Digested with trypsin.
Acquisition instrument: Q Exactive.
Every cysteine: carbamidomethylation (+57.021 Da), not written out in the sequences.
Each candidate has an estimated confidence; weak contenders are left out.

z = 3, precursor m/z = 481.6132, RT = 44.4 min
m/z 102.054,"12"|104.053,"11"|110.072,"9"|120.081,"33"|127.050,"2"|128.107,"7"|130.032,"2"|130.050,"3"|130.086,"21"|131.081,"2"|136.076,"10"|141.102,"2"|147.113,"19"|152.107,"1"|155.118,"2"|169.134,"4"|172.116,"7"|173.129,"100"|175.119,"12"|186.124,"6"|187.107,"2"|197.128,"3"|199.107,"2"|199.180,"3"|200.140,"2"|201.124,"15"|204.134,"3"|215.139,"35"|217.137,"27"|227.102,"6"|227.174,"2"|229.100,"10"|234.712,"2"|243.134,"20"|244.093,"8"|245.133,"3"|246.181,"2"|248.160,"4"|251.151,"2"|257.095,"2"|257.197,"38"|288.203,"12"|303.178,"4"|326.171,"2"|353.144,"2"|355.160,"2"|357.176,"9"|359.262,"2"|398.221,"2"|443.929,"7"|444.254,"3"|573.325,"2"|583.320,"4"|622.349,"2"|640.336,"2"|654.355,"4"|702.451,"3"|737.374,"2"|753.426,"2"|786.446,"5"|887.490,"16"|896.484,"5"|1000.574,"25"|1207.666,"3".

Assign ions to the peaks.
102.054 → E immonium
130.086 → y1-17
147.113 → y1
173.129 → a2
201.124 → b2
248.160 → y2
326.171 → int PEV
444.254 → y8^2+
573.325 → y5
786.446 → y7
887.490 → y8
1000.574 → y9

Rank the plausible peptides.
1. SLLELTGRPEVTK [0.99]

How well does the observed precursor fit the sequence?
The deviation from the calculated m/z of 481.6120 is +2.6 ppm.

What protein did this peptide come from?
Lipopolysaccharide transporter LptA (FUT82_04310, A0A0B7GYH7, Treponema phagedenis), residues 160 to 172.